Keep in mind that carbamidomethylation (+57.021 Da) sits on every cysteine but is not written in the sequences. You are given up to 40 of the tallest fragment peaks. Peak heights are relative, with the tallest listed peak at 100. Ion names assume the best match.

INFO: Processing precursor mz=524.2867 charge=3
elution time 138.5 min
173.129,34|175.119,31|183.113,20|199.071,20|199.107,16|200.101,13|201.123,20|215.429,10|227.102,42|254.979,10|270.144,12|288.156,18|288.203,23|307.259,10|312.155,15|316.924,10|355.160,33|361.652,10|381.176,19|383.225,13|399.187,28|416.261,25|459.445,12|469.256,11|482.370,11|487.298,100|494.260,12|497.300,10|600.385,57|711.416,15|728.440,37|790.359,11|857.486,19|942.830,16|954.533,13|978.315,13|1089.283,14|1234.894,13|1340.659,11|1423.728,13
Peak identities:
- 175.12: y1 +R
- 288.20: y2 +L
- 416.26: y3 +Q
- 487.30: y4 +A
- 600.39: y5 +L
- 728.44: y6 +Q
- 857.49: y7 +E
- 954.53: y8 +P
- 711.42: y6-NH3
- 469.26: y8-NH3 2+
- 199.07: b2-H2O
- 312.16: b3-H2O
- 399.19: b4-H2O
- 173.13: internal SI-CO
- 183.11: internal SI-H2O
- 199.11: internal PE-CO
- 200.10: internal AQ
- 201.12: internal SI
- 227.10: internal PE
- 270.14: internal SIS-H2O
- 288.16: internal SIS
- 355.16: internal PEQ
Call: ESISLSPEQLAQLR, near certain, 99%
PTMs: none | Chemical formula: C67H115N19O24 | Precursor error: +1.3 ppm | Intensity explained: 73% | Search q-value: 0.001 | Protein match: Carbonic anhydrase 1 (Ca1, B0BNN3) | Protein's organism: Rattus norvegicus | Observed mass: 1569.838 Da

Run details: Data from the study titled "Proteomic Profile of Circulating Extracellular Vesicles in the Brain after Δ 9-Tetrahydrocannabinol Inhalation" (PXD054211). The sample analysed here came from Rattus norvegicus. Sample conditions: strain: Wistar; material: cerebrospinal fluid extracellular vesicles; extract: size-exclusion EV isolation, RIPA lysis, tryptic digest. Proteins were digested with trypsin. MS instrument: Q Exactive HF-X.